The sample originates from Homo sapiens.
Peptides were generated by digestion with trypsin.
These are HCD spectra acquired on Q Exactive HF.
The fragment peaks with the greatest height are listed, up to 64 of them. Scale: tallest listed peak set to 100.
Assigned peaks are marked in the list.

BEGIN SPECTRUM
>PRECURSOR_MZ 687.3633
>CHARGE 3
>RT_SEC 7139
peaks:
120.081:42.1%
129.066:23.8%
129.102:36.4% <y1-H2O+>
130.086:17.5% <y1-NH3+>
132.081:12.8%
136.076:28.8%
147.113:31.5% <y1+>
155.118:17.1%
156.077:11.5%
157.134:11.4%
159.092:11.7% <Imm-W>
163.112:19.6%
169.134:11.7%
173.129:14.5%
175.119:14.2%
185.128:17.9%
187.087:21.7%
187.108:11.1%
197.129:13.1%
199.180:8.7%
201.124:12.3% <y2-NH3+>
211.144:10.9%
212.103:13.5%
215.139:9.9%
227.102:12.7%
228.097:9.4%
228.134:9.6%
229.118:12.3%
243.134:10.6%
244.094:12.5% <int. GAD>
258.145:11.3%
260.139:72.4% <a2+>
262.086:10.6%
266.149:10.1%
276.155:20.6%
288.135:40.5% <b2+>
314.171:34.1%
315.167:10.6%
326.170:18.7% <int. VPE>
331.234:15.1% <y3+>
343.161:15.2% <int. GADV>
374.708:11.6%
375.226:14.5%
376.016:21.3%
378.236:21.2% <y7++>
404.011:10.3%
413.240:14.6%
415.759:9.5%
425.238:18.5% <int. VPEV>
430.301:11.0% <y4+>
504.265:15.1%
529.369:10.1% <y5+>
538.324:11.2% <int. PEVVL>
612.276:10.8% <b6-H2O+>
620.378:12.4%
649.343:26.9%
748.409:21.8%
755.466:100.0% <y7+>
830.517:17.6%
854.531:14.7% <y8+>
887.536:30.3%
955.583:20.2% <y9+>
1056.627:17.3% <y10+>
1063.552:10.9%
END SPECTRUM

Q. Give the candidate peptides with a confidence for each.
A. TWGADVINM[Oxidation]TTVPEVVLAK
Estimated confidence: very high
Other contenders: -

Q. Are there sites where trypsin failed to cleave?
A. None present.

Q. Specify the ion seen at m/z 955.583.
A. The signal at m/z 955.583 is annotated y9+: the last 9 residues (TVPEVVLAK), charge 1+.

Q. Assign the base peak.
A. m/z 755.466 is y7+: the last 7 residues (PEVVLAK), charge 1+.